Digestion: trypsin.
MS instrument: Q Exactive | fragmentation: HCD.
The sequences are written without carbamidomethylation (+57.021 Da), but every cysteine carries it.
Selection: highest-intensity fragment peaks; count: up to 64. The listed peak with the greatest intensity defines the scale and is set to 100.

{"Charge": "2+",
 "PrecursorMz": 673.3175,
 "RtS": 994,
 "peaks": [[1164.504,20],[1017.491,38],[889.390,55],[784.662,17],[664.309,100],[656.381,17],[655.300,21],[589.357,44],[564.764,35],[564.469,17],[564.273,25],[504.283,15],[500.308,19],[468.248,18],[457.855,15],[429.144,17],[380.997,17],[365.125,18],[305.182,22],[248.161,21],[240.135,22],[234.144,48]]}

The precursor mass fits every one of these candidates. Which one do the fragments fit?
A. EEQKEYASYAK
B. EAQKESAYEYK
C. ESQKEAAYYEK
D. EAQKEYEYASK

(D)

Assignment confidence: near certain
Fragment annotation: {"664.309": "precursor-18^2+", "889.390": "y7", "234.144": "y2", "1017.491": "y8", "564.764": "y9-17^2+", "564.273": "y9-18^2+", "305.182": "y3", "468.248": "y4"}